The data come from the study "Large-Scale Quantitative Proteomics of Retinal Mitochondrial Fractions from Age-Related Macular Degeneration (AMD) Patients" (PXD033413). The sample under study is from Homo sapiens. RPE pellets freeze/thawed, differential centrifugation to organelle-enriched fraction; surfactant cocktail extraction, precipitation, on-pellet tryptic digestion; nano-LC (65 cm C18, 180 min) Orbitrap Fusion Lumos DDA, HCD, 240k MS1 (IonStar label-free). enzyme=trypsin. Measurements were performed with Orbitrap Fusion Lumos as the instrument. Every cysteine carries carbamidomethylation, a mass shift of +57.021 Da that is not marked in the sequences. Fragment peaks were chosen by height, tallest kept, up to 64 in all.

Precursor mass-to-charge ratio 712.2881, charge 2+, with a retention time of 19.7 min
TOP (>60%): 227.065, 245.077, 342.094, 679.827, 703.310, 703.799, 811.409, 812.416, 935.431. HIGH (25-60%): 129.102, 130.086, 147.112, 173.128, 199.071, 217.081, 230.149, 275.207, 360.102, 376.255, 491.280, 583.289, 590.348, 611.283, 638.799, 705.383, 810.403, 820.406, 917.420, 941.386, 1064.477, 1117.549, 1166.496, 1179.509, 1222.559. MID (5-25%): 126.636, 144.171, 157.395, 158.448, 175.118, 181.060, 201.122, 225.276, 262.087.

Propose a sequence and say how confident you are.
EDDEDDDVDTKK
Reliability: 99%
Could also be: none

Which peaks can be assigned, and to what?
y1 147.11; y2 275.21; y3 376.26; y4 491.28; y5 590.35; y6 705.38; y7 820.41; y8 935.43; y9 1064.48; y10 1179.51; b2 245.08; b3 360.10; y1-H2O 129.10; y1-NH3 130.09; y8-H2O 917.42; b2-H2O 227.07; b3-H2O 342.09; a2 217.08; TK internal 230.15

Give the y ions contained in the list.
y1, y2, y3, y4, y5, y6, y7, y8, y9 and y10.

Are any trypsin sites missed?
Cleavage did not occur after K11; the total is 1.

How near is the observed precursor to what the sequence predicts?
With a calculated m/z of 712.2890, the error comes to -1.2 ppm.

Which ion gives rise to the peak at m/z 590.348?
The peak at m/z 590.348 belongs to y5, i.e. the last 5 residues (VDTKK), charge 1+.